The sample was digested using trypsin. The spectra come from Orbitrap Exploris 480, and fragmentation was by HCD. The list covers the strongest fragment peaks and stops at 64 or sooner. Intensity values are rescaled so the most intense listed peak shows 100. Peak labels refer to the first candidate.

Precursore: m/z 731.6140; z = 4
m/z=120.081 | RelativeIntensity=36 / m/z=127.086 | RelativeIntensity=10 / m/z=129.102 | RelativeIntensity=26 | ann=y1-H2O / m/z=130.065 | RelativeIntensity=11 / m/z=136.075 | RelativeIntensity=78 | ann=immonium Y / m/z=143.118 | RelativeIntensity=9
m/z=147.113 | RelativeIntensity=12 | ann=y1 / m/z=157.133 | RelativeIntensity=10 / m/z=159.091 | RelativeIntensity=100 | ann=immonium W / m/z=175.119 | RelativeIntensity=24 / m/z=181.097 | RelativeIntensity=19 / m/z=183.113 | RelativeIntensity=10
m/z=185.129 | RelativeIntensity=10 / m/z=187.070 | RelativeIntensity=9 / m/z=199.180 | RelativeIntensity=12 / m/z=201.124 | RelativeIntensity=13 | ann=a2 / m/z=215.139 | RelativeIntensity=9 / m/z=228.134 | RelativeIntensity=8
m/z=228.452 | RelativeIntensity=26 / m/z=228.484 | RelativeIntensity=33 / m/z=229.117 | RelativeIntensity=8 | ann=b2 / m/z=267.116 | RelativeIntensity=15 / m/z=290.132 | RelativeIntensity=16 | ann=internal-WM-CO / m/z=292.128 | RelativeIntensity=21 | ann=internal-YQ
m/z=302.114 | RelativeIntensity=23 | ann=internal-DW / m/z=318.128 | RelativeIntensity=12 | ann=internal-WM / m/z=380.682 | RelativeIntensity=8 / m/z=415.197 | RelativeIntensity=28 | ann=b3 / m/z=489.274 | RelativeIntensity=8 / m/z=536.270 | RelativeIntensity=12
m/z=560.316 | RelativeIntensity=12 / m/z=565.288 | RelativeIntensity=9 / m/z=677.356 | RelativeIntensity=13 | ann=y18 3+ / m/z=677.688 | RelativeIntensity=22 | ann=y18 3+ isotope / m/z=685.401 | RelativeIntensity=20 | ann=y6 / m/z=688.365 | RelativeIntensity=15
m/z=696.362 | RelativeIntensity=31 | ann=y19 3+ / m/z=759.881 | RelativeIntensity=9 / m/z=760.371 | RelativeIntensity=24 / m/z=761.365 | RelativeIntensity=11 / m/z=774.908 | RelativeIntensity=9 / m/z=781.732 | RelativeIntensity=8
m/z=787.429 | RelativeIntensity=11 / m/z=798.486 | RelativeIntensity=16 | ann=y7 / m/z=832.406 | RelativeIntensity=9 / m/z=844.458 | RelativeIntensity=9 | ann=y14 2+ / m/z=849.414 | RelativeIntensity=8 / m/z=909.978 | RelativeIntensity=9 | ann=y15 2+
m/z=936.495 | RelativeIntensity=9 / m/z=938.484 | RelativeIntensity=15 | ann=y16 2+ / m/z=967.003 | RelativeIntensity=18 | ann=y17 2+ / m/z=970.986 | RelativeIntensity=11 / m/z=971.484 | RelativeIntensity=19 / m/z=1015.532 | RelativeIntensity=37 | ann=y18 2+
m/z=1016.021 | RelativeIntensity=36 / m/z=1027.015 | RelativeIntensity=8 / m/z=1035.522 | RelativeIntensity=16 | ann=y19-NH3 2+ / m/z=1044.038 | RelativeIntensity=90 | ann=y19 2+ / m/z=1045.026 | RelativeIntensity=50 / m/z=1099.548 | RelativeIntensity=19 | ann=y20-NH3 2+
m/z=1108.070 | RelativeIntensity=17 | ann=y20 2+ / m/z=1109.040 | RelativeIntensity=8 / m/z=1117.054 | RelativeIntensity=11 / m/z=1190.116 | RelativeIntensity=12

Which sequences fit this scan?
1. LDWMYQGPGGMVNRDEYLLGRPIDK [secure]